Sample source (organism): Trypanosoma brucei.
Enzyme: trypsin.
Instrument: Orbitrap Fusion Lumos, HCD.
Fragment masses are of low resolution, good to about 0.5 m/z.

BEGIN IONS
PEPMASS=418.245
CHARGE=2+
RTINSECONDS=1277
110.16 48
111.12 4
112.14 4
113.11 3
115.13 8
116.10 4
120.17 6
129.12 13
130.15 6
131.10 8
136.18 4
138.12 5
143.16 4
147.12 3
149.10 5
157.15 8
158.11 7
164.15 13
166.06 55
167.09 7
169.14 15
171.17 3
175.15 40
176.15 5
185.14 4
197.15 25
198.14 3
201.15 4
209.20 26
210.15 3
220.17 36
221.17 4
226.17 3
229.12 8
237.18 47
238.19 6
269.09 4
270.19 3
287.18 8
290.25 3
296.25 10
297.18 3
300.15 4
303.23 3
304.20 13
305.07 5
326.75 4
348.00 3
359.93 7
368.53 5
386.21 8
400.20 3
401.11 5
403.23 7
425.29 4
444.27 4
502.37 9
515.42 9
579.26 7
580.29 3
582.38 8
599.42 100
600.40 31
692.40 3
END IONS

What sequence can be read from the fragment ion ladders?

The precursor ion (m/z 418.245, charge 2+) has a neutral mass of 834.475 Da.

Take water plus a proton (19.018) as the start and read the y series from the C-terminus:
y1 175.15: +156.13 = R
y2 304.20: +129.05 = E
y3 403.23: +99.03 = V
y4 502.37: +99.14 = V
y5 599.42: +97.05 = P
Remaining mass between the last y ion and MH+: 236.06 = a gap, perhaps H + V

Sequence with mass gaps: <gap 236.06>PVVER.

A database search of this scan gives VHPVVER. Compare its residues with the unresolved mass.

236.06 = VH (calculated 236.127)
The peptide's calculated mass is 834.471 Da.

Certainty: 0.99
Peak labels: 110.16 = imm(H), 157.15 = y1-H2O+, 175.15 = y1+, 209.20 = a2+, 237.18 = b2+, 287.18 = y2-NH3+, 304.20 = y2+, 386.21 = y3-NH3+, 403.23 = y3+, 502.37 = y4+, 582.38 = y5-NH3+, 599.42 = y5+, 600.40 = y5+ M+1